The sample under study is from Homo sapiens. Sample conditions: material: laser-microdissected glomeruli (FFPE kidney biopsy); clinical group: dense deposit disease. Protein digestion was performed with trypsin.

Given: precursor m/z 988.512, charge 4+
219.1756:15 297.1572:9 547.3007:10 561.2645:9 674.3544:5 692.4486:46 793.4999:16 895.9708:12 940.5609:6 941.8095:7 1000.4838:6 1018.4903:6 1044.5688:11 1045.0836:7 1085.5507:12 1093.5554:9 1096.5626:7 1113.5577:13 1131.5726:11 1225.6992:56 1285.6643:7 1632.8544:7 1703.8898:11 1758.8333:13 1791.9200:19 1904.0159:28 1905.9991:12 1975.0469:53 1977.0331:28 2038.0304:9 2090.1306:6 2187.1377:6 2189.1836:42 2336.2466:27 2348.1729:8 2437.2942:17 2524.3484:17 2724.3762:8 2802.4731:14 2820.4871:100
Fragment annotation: internal PAQ = 297.1572, y4 = 547.3007, b5 = 561.2645, b6 = 674.3544, y16++ = 895.9708, b9-H2O = 1000.4838, b9 = 1018.4903, y19++ = 1044.5688, y9 = 1085.5507, b10-H2O = 1113.5577, b10 = 1131.5726, y11 = 1285.6643, y14 = 1632.8544, y15 = 1703.8898, y17 = 1904.0159, y18 = 1975.0469, y20 = 2189.1836, y21 = 2336.2466, y22 = 2437.2942, y23 = 2524.3484, y26-H2O = 2802.4731, y26 = 2820.4871
Likeliest peptide: ADNFLLENTLPAQSTFTLAISAYALSLGDKTHPQFR
How sure: 90%
Modifications: none | Chemical formula: C179H276N46O55 | Monoisotopic mass: 3950.0214 Da | Protein: Complement C5 (C5, P01031) | Species: Homo sapiens